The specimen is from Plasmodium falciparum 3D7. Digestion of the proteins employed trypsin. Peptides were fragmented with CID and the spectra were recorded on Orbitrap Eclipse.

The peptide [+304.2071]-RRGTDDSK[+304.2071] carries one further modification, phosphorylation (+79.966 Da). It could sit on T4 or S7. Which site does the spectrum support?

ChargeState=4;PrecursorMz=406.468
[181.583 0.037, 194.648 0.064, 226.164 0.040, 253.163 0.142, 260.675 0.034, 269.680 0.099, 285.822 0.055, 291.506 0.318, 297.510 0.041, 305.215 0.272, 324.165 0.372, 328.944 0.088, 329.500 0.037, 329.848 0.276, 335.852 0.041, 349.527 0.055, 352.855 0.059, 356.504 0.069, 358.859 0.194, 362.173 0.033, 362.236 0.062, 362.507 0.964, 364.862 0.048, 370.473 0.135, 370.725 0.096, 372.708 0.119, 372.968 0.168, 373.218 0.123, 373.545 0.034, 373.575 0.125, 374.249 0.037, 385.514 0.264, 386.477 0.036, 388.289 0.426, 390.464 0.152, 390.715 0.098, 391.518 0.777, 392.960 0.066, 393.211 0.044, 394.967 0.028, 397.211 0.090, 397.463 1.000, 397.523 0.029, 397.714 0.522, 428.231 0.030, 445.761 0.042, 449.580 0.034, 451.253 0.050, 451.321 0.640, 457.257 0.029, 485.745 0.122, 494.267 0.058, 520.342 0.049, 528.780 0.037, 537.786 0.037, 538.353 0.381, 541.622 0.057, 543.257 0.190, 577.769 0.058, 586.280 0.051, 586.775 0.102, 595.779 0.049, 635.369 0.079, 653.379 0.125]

The modification must be on T4, not on S7, to fit b5+++ at 324.165, b6+++ at 362.507 and y2 at 538.353. The modification is on T4: [+304.2071]-RRGT[+79.9663]DDSK[+304.2071].

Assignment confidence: 90%
Peak assignments: y1++ 226.164, y2-H2O++ 260.675, y2++ 269.680, b4+++ 285.822, tag ion 305.215, b5+++ 324.165, b6+++ 362.507, b7+++ 391.518, b4++ 428.231, y1 451.321, b5++ 485.745, b6-H3PO4++ 494.267, y2-H2O 520.342, b7-H3PO4++ 537.786, y2 538.353, prec+++ 541.622, b6++ 543.257, b7-H2O++ 577.769, b7++ 586.775, y3-H2O 635.369, y3 653.379